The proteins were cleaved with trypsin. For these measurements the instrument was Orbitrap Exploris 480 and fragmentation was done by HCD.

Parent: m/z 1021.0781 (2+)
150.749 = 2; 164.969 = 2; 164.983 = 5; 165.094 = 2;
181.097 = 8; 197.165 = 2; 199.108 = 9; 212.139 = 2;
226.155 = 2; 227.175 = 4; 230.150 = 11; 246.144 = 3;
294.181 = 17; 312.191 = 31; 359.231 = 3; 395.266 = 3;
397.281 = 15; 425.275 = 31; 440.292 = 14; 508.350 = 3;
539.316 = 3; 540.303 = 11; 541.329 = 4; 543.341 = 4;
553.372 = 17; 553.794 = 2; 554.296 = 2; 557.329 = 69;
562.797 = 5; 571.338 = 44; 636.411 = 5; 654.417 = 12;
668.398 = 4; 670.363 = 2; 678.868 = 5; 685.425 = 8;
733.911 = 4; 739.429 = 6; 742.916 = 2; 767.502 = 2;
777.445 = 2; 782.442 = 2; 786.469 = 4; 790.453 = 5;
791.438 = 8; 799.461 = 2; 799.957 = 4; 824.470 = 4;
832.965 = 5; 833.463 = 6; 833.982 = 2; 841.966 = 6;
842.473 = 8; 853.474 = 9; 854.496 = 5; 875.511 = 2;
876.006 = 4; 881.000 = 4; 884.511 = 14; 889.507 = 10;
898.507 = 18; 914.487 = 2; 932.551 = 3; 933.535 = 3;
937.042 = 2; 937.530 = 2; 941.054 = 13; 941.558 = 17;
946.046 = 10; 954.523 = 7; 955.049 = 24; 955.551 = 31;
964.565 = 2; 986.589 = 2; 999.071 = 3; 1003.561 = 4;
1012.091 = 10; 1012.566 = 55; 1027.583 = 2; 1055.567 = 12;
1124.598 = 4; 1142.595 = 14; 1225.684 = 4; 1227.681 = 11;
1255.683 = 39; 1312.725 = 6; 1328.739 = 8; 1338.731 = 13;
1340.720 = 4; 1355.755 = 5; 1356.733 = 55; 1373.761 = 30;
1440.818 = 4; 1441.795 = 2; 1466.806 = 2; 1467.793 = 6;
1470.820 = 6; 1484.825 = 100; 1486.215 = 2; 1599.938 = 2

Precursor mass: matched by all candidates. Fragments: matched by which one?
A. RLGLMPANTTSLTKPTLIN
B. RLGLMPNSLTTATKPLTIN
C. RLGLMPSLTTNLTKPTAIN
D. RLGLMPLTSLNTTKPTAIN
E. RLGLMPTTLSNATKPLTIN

Best fit: A
The counts of b and y ions that match are 25 for A, 18 for B, 8 for C, 8 for D and 17 for E.

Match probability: 99%
What each peak is: 181.097 = internal-PT-H2O | 199.108 = internal-PT | 212.139 = internal-TK-H2O | 226.155 = internal-KP | 227.175 = internal-LI | 230.150 = internal-TK | 246.144 = y2 | 294.181 = internal-PTL-H2O | 312.191 = internal-PTL | 359.231 = y3 | 425.275 = internal-PTLI | 440.292 = b4 | 539.316 = y5-H2O | 540.303 = y5-NH3 | 543.341 = a5 | 557.329 = y5 | 562.797 = b11-H2O++ | 571.338 = b5 | 668.398 = b6 | 670.363 = b13-NH3++ | 678.868 = b13++ | 685.425 = y6 | 733.911 = b14-H2O++ | 739.429 = b7 | 742.916 = b14++ | 782.442 = b15-H2O++ | 786.469 = y7 | 791.438 = b15++ | 832.965 = b16-H2O++ | 833.463 = b16-NH3++ | 841.966 = b16++ | 842.473 = b16++ isotope | 853.474 = b8 | 889.507 = b17-H2O++ | 898.507 = b17++ | 946.046 = b18-H2O++ | 954.523 = b9 | 955.049 = b18++ | 955.551 = b18++ isotope | 986.589 = y9 | 1012.566 = parent-NH3++ | 1055.567 = b10 | 1124.598 = b11-H2O | 1142.595 = b11 | 1227.681 = a12 | 1255.683 = b12 | 1328.739 = a13 | 1338.731 = b13-H2O | 1355.755 = y13-H2O | 1356.733 = b13 | 1373.761 = y13 | 1466.806 = b14-H2O | 1467.793 = b14-NH3 | 1470.820 = y14 | 1484.825 = b14